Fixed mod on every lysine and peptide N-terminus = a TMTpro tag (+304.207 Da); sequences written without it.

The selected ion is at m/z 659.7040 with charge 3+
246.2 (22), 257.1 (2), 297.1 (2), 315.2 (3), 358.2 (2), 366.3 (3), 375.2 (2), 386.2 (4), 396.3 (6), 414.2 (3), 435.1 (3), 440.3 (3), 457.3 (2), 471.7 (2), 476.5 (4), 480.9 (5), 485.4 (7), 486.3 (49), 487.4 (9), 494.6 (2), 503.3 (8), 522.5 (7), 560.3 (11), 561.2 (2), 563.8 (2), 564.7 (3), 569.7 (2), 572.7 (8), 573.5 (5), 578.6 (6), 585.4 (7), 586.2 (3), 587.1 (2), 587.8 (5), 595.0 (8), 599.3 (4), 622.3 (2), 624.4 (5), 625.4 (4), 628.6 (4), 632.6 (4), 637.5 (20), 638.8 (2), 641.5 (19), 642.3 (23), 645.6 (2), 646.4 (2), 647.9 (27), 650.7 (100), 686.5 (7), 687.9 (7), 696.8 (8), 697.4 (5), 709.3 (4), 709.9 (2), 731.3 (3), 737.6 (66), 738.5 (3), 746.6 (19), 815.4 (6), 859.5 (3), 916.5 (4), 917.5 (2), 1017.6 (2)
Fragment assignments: y(4) = 486.3, y(5) +V = 585.4, y(6) +T = 686.5, y(7) +E = 815.4, y(8) +T = 916.5, y(9) +T = 1017.6, y(10)^2+ +T = 560.3, y(13)^2+ +QVQ = 737.6, b(3) +QAQ = 632.6, b(4) +V = 731.3, b(5) +Q = 859.5, b(10)^2+ = 696.8, b(11)^2+ +V = 746.6, b(9)-H2O^2+ = 637.5, y(4) isotope = 487.4, y(5) isotope = 586.2, y(8) isotope = 917.5
Candidate sequences:
#1 QAQVQTTTETVPITR 99%
Mods: only the fixed ones | Precursor mass error: +2.0 ppm | Bond coverage: 10 of 14 | Source protein: Protein 4.1 homolog (cora, Q9V8R9) | Residues whose order the peaks leave open: Q1-A2, P12-R15

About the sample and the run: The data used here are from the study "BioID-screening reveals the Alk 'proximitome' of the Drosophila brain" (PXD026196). Species of origin: Drosophila melanogaster. The protease used was trypsin. The spectra come from Orbitrap Fusion Lumos, and fragmentation was by CID. Fragment tolerance: 0.5 m/z.